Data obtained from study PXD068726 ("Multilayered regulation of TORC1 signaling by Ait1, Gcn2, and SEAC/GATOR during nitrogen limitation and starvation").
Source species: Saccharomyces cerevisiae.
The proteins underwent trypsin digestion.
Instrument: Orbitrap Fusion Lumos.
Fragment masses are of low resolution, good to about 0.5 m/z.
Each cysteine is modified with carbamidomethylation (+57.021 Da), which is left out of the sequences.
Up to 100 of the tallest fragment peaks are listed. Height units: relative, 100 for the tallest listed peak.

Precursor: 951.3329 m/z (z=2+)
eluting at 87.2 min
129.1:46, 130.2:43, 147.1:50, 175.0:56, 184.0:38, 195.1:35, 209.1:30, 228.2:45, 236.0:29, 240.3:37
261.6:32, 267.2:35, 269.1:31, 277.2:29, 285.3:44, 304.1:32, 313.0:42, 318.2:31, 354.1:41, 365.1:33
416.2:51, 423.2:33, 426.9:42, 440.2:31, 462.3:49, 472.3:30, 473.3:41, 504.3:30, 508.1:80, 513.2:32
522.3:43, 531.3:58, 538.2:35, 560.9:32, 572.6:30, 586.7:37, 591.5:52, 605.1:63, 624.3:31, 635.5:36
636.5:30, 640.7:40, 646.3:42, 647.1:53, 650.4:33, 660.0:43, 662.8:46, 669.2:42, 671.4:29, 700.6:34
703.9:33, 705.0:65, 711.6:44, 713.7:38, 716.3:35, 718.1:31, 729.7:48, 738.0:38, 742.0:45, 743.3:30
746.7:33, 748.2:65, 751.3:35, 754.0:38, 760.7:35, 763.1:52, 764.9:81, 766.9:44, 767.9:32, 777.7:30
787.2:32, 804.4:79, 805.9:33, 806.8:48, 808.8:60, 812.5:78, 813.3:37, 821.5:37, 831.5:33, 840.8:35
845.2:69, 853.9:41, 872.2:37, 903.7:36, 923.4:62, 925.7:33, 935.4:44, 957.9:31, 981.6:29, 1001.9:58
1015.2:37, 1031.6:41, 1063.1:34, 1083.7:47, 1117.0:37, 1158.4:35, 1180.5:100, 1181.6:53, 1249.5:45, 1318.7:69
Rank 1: NS(ph)EGSS(ph)PCYNDDQIR
Reliability: moderate
Close rivals: NS(ph)EGS(ph)SPCYNDDQIR, very weak
Ions assigned, taking the likeliest candidate:
y1 175.0
b2-H3PO4 184.0
b3-H3PO4 313.0
y3 416.2
y7²⁺ 462.3
y4 531.3
b6-H3PO4 624.3
y5 646.3
y6-NH3 743.3
y7 923.4
b10-H3PO4 1158.4
y9 1180.5
y9 iso1 1181.6
y10-H3PO4 1249.5